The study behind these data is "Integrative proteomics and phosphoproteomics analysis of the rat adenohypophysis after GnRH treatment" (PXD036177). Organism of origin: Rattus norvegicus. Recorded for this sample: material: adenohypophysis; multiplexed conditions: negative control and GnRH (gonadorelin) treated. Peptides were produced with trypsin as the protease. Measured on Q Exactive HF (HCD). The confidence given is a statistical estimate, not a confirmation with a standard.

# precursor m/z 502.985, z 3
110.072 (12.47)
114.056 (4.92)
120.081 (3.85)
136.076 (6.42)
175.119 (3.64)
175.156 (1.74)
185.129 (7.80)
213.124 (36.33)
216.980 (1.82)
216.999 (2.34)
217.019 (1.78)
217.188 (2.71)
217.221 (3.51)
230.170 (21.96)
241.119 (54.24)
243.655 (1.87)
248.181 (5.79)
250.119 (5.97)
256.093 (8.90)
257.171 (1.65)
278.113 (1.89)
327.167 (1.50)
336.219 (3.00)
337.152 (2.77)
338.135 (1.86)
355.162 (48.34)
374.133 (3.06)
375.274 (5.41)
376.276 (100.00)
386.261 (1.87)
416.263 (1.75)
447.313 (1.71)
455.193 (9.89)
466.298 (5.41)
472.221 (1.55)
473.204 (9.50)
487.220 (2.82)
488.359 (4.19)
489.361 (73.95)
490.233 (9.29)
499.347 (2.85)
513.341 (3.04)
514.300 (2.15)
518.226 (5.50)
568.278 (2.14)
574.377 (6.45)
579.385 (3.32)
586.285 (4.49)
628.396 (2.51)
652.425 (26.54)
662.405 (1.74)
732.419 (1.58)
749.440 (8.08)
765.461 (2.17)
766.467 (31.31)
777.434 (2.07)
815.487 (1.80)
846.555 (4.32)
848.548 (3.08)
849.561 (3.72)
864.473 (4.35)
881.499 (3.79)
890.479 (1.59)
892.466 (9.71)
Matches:
1) [TMT6plex]-VHLISGPPTK[TMT6plex]	0.70
Peak annotations:
mz,ion
110.072,Imm-H
230.170,intact tag
336.219,y4^2
376.276,y1
466.298,b2
574.377,y3
579.385,b3
815.487,y6